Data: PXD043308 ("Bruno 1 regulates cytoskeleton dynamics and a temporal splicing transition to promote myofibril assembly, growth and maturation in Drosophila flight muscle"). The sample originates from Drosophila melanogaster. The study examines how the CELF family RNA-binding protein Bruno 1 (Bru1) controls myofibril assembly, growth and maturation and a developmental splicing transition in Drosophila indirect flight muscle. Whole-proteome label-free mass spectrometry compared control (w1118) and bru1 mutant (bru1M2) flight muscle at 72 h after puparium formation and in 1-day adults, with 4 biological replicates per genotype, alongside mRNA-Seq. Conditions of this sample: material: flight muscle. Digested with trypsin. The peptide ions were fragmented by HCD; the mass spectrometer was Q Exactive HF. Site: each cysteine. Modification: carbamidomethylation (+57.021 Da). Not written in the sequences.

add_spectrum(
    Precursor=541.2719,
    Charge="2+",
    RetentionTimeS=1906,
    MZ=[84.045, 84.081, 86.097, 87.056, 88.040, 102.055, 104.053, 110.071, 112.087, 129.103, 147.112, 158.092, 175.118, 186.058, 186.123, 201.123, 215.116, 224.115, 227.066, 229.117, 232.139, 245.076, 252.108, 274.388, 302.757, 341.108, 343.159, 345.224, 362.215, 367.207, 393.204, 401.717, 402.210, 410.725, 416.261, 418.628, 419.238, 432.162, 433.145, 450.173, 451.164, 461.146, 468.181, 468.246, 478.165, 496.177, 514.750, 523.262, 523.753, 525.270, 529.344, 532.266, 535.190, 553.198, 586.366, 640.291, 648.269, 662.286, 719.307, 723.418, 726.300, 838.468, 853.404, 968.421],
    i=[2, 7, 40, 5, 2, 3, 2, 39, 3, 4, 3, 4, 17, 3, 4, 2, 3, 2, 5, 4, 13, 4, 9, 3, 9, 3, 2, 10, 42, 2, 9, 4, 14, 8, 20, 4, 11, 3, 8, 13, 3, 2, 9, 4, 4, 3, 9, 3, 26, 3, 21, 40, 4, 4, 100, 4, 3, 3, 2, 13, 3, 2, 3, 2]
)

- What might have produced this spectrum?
  * EDNHGLALGR - confident, 99%

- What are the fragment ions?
  84.045: imm. E-H2O; 86.097: imm. L/I; 87.056: imm. N; 88.040: imm. D; 102.055: a1+; 110.071: imm. H; 112.087: imm. R-NH3; 158.092: y1-NH3+; 175.118: y1+; 215.116: y2-NH3+; 224.115: int. NH-CO; 227.066: b2-H2O+; 232.139: y2+; 245.076: b2+; 252.108: int. NH; 341.108: b3-H2O+; 345.224: y3+; 362.215: y7++; 410.725: y8-NH3++; 416.261: y4+; 419.238: y8++; 468.181: a4+; 478.165: b4-H2O+; 496.177: b4+; 529.344: y5+; 532.266: parent-H2O++; 535.190: b5-H2O+; 553.198: b5+; 586.366: y6+; 648.269: b6-H2O+; 719.307: b7-H2O+; 723.418: y7+

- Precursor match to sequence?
  Calc. m/z 541.2729, error -1.8 ppm.

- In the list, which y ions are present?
  y1, y2, y3, y4, y5, y6, y7 and y8.